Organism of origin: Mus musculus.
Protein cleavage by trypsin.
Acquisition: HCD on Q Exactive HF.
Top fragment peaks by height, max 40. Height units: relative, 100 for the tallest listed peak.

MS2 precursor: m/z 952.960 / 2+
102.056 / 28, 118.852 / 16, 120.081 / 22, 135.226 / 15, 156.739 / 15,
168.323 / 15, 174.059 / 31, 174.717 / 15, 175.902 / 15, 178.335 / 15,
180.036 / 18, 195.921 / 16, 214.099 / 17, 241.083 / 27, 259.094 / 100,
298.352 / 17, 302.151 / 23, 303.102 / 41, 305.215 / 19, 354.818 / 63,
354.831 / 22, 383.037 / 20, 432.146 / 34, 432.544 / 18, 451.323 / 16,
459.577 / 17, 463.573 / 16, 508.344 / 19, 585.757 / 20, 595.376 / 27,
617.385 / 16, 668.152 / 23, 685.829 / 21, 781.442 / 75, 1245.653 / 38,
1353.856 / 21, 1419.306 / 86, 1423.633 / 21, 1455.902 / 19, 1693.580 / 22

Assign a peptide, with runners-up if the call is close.
[Acetyl]-MEEEVPGFYGESGK[TMTpro]
Reliability: 0.99
Could also be: -

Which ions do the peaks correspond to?
451.32 y(1) +K[TMTpro], 508.34 y(2) +G, 595.38 y(3) +S, 781.44 y(5) +GE, 1245.65 y(9), 174.06 b(1) +[Acetyl]-M, 303.10 b(2) +E, 432.15 b(3) +E, 302.15 internal PGF, 102.06 E immonium, 120.08 F immonium, 305.22 whole tag